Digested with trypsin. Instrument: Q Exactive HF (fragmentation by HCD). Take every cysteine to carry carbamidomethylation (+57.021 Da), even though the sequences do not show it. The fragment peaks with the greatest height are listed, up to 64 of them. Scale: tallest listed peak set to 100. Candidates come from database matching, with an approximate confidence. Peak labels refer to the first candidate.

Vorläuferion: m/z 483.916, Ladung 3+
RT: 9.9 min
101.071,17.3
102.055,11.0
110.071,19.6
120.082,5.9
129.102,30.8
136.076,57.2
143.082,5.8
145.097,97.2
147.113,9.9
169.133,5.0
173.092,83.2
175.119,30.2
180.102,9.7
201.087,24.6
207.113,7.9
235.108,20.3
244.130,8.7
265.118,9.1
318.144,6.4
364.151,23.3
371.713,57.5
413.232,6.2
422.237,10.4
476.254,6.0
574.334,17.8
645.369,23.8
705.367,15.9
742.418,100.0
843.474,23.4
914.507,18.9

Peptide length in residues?
It has 14 residues.

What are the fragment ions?
y1 175.119, y5 574.334, y6 645.369, y7 742.418, y7++ 371.713, y8 843.474, y8++ 422.237, y9 914.507, b2 173.092, b3 244.130, y8-H2O++ 413.232, a2 145.097, AA internal 143.082, AE internal 201.087, YA-CO internal 207.113, YA internal 235.108, AEY internal 364.151, imm. E 102.055, imm. Y 136.076

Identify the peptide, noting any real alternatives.
TAAEYATPAAEKAR
Probability correct: 99%

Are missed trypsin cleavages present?
Missed cleavage count: 1; located after K12.